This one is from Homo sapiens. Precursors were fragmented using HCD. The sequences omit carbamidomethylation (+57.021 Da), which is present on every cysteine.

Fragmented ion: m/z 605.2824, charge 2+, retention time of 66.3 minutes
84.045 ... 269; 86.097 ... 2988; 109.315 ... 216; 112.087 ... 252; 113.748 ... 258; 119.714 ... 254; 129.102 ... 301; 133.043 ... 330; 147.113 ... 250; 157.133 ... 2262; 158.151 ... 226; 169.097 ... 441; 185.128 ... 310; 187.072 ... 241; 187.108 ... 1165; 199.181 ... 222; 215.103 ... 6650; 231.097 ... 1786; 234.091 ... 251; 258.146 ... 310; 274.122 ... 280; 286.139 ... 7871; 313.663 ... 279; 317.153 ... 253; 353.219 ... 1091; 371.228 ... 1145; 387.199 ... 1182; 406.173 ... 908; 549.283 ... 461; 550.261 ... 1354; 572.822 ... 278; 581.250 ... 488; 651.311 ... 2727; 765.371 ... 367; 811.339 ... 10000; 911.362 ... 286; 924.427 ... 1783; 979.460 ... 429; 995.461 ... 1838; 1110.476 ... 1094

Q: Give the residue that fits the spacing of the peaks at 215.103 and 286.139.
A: The spacing comes out at 71.036. That corresponds to alanine (A), residue mass 71.037.

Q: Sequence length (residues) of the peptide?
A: A total of 10 residues.

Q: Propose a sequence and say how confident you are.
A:
  VDAICTYRPD, 99%

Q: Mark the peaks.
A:
Imm-L/I 86.097
Imm-R-NH3 112.087
Imm-C(cam) 133.043
internal AI-CO 157.133
internal AI 185.128
internal DA 187.072
a2 187.108
b2 215.103
y2 231.097
a3 258.146
internal IC 274.122
b3 286.139
y5-H2O^2 317.153
y3 387.199
y6^2 406.173
y4 550.261
internal CTYR 581.250
y5 651.311
y6 811.339
y7 924.427
b8 979.460
y8 995.461

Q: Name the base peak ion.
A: At m/z 811.339 the ion is y6, which denotes the last 6 residues (CTYRPD), charge 1+.

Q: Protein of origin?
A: Mucin-16 (MUC16, Q8WXI7), residues 13547 to 13556.

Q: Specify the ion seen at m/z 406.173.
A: Peak at m/z 406.173, assigned y6^2: the last 6 residues (CTYRPD), charge 2+.